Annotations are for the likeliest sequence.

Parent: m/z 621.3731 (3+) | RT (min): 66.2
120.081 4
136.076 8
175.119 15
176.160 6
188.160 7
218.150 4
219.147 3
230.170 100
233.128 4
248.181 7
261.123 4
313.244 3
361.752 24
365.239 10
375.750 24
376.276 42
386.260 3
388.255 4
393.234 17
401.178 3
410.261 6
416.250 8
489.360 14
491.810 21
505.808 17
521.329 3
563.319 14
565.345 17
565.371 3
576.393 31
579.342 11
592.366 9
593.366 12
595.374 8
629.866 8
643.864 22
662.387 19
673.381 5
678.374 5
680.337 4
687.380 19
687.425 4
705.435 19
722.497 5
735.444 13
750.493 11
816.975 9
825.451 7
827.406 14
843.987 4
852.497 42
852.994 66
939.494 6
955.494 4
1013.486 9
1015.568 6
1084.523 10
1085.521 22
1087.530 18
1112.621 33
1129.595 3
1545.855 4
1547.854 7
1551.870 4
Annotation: 120.081: Imm-F, 136.076: Imm-Y, 230.170: intact tag, 233.128: internal PY-28, 261.123: internal PY, 365.239: a1, 375.750: b2(2+), 376.276: y1, 393.234: b1, 489.360: y2, 505.808: b4(2+), 576.393: y3, 579.342: b5(2+), 643.864: b6(2+), 678.374: b7-18(2+), 687.380: b7(2+), 687.425: y4-18, 705.435: y4, 722.497: a2, 735.444: y8(2+), 750.493: b2, 852.497: y5, 1015.568: y6, 1112.621: y7
Candidate: [TMT6plex]-YK[TMT6plex]PYFESIK[TMT6plex]
How sure: very strong, 99%
Other contenders: nothing close
PTMs: a TMT 6/10/11-plex tag on the N-terminus, a TMT 6/10/11-plex tag on K2 and a TMT 6/10/11-plex tag on K9
Mass error: +0.9 ppm
Share of listed intensity explained: 53%
Measured neutral mass: 1861.097 Da
Order not shown by the fragments: none

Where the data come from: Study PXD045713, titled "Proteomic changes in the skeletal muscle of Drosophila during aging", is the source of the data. Species: Drosophila melanogaster. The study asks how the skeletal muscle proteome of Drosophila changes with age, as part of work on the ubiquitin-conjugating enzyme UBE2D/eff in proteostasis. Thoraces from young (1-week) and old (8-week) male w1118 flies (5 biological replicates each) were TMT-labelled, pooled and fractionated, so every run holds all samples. Experimental condition: run type: fraction series; strain: w1118; material: thorax (skeletal muscle), male; mixed conditions: age 1 week and 8 weeks; fraction: 11. The digesting enzyme was trypsin. Measured on Orbitrap Fusion (HCD).